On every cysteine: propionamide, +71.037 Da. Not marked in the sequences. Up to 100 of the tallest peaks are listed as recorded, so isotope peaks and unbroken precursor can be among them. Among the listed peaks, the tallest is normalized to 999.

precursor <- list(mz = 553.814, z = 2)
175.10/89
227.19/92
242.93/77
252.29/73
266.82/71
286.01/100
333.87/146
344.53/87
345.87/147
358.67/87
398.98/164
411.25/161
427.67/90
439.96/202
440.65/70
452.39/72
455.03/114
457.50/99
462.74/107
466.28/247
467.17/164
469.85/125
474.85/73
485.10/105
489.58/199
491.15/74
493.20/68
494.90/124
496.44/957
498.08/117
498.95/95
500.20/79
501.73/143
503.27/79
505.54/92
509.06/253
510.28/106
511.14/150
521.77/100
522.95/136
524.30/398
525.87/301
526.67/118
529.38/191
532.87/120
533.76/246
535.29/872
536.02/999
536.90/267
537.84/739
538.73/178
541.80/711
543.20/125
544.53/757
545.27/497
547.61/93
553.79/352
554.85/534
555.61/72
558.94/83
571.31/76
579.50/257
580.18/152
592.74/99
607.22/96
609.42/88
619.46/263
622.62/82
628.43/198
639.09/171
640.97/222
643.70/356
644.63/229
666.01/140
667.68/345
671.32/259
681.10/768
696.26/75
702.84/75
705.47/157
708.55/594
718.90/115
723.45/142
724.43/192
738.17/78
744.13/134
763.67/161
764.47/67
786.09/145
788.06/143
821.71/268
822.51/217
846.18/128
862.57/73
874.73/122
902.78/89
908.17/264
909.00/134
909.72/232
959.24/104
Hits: {"DGLLEIYKR": "near certain"}
Modifications: none | Chemical formula: C50H83N13O15 | Theoretical neutral mass: 1105.6132 Da | Matched intensity: 15% | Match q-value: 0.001 | Protein: DNA-directed RNA polymerase subunit beta (rpoB, A0A4P9C8F8) | Taxon: Eubacterium maltosivorans | Precursor neutral mass: 1105.613 Da | Stretches of unproven order: G2-L3, Y7-K8
Assignments:
mz,ion
175.10,y1
466.28,y3
496.44,y8++
544.53,precursor-H2O++
579.50,y4
708.55,y5
821.71,y6

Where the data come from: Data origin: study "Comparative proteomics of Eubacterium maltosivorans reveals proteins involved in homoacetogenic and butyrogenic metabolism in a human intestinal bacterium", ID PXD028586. Species sampled: Eubacterium maltosivorans. Eubacterium maltosivorans, a human intestinal acetogen, was grown on lactate plus acetate, on H2/CO2, or on glucose to find proteins involved in lactate use and in the Wood-Ljungdahl pathway. Cell proteomes from each growth condition (three biological replicates each) were compared. Conditions of this sample: material: cells; time: late exponential phase. The peptides result from digestion with trypsin. How were the spectra acquired? On LTQ Orbitrap, using CID. Fragment masses are of low resolution, good to about 0.5 m/z.